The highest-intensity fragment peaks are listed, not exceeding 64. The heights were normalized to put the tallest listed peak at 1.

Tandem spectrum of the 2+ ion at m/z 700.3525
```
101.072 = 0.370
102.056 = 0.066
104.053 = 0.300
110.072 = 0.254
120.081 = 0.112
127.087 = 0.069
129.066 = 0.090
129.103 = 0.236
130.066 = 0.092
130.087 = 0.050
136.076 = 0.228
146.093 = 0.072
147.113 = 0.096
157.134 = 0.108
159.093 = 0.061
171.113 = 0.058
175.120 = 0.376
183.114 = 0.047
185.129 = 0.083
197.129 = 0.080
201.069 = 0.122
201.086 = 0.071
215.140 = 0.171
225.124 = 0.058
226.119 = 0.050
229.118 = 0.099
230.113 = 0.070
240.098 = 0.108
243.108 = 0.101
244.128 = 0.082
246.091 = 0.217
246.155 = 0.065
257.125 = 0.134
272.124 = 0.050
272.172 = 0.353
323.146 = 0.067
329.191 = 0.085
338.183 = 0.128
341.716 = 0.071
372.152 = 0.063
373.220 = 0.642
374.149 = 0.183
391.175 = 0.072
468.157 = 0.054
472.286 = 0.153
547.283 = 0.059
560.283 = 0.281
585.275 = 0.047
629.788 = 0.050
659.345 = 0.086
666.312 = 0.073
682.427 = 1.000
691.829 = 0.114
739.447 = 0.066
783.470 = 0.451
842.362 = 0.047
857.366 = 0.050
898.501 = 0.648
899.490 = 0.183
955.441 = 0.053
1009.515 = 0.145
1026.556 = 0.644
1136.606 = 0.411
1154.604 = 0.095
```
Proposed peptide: MNQQDTPLVTPR (very strong, 99%)
Modified residues: none
Explained intensity: 58%
Cleavages seen: 9 of 11
Protein match: Phosphoenolpyruvate--protein phosphotransferase (ptsP, A0AAW6S5H9)
Taxon: Enterobacter cloacae
Precursor neutral mass: 1398.690 Da
Fragment matches:
mz,ion
101.072,Imm-Q
104.053,Imm-M
175.120,y1
243.108,int. NQ
246.091,b2
257.125,int. QQ
272.172,y2
341.716,y6^2
372.152,int. QQD
373.220,y3
374.149,b3
472.286,y4
682.427,y6
783.470,y7
898.501,y8
1026.556,y9
1136.606,y10-H2O
1154.604,y10

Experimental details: In terms of species, the sample is from Enterobacter cloacae. Sample details: strain: ATCC 23355; material: cell lysate; extract: streptavidin enrichment of click-labelled proteins. Protein digestion was performed with trypsin. Acquisition instrument: Q Exactive Plus. Fragments with a clear isotope pattern were recalculated as singly charged ions.